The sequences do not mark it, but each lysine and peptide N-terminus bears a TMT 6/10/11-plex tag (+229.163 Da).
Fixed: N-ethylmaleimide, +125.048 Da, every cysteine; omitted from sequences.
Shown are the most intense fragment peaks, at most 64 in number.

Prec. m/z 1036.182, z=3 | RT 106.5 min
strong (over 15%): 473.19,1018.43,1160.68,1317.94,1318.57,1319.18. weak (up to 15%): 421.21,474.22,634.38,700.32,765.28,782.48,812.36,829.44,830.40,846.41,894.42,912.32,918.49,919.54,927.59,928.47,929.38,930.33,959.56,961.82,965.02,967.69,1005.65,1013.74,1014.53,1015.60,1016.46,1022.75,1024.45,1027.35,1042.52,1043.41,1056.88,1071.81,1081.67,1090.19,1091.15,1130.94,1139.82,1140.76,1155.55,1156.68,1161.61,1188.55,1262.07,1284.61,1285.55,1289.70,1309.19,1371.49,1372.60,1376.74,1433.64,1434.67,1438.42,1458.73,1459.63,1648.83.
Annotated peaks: 473.19 y5 | 474.22 y5 iso1 | 700.32 y7 | 812.36 y8-NH3 | 829.44 y8 | 830.40 y8 iso1 | 846.41 b6 | 912.32 y17(2+) | 928.47 y9 | 929.38 y9 iso1 | 1042.52 b8 | 1043.41 b8 iso1 | 1090.19 b18(2+) | 1139.82 b19(2+) | 1155.55 b9 | 1156.68 b9 iso1 | 1188.55 y11 | 1284.61 b10 | 1285.55 b10 iso1 | 1317.94 b22(2+) | 1458.73 b12 | 1648.83 y15
Best match: DANDNSPVLESSPYEAFIVENLPGGSR (fairly confident)
Mods: only the fixed ones | Calculated monoisotopic mass: 3105.5094 Da | Matched intensity: 47% | Taxon: Mus musculus | Neutral mass: 3105.524 Da

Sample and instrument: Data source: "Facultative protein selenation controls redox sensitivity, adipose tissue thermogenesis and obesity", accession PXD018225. Material from Mus musculus was analysed. Enzymatic digestion was performed using trypsin. Instrument and fragmentation method: LTQ Orbitrap Velos, CID. Fragment m/z values are accurate only to about 0.5.